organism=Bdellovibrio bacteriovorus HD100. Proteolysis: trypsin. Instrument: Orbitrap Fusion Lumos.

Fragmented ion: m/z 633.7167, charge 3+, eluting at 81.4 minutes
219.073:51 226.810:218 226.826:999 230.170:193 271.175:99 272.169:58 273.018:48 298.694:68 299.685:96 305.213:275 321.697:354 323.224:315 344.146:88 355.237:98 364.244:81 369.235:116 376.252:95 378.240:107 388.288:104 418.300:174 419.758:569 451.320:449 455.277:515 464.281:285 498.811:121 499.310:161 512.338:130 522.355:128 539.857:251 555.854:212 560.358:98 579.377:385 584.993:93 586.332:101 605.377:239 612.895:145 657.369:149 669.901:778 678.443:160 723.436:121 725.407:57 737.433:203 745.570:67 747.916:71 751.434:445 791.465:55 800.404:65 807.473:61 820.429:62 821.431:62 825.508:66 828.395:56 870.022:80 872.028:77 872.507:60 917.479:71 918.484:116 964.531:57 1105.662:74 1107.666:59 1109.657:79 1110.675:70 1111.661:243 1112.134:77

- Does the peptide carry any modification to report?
  Yes, list a TMTpro tag on the N-terminus and a TMTpro tag on K12.

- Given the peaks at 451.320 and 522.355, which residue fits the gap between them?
  With a residue mass of 71.037, alanine (A) matches the gap of 71.035.

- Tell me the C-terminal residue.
  Lysine, i.e. K.

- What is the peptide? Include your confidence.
  [+304.2071]-VHTITAFFVGAK[+304.2071]
Est. probability: 99%

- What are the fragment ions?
  - b5-H2O++, 419.76
- b6-H2O++, 455.28
- y1, 451.32
- y3, 579.38
- b3++, 321.70
- b6++, 464.28
- whole tag, 305.21
- y4, 678.44
- y2, 522.36
- b4-H2O++, 369.24
- b4++, 378.24
- b2++, 271.18
- y5, 825.51

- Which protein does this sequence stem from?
  ABC-type antimicrobial peptide transporter, permease component (Bd1112, Q6MNW8), residues 238 to 249.

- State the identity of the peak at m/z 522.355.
  m/z 522.355 = y2; the last 2 residues (AK), charge 1+.

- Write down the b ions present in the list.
  b2, b3, b4 and b6.

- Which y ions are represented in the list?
  y1, y2, y3, y4 and y5.